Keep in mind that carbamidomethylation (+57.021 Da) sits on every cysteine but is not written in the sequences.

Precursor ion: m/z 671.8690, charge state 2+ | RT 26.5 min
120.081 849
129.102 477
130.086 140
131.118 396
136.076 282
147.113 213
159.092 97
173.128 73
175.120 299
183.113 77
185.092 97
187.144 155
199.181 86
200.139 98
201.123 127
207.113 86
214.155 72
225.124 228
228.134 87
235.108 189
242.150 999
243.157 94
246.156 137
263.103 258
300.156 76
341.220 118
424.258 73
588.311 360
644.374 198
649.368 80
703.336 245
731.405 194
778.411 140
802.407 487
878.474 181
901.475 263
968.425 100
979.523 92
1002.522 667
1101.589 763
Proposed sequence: IQVTVVDVNEAR (confident, 99%)
Backbone bonds with an ion: 8 of 11 | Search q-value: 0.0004 | Protein: UDP-glucose 6-dehydrogenase (UGDH, Q5F3T9) | Position in protein: 30-41 | Protein's organism: Gallus gallus | Residues whose order the peaks leave open: I1-Q2, V8-E10
Explained peaks:
mz,ion
175.120,y1
246.156,y2
588.311,y5
703.336,y6
802.407,y7
901.475,y8
1002.522,y9
1101.589,y10
242.150,b2
341.220,b3
225.124,b2-NH3
424.258,b4-H2O
214.155,a2
173.128,internal-VT-CO
183.113,internal-VT-H2O
200.139,internal-QV-CO
201.123,internal-VT
228.134,internal-QV

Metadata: Material from Gallus gallus was analysed. The study asks how gut bacteria of laying hens use myo-inositol, using anaerobic enrichment cultures from ileal and caecal digesta of three hens grown in minimal medium without myo-inositol, with unlabelled myo-inositol or with 13C-labelled myo-inositol. Cultures were sampled over a 36 h time course for metaproteomics with protein stable-isotope probing and 13C-NMR metabolomics. Sample conditions: material: enrichment culture cell pellet from caecal digesta; treatment: 13C-labelled myo-inositol, 1 mM; dose: 1 mM; time: 8 hour incubation; medium: anaerobic minimal medium, 39 °C. Proteins were cut into peptides with trypsin. Instrument = Q Exactive HF; fragmentation = HCD.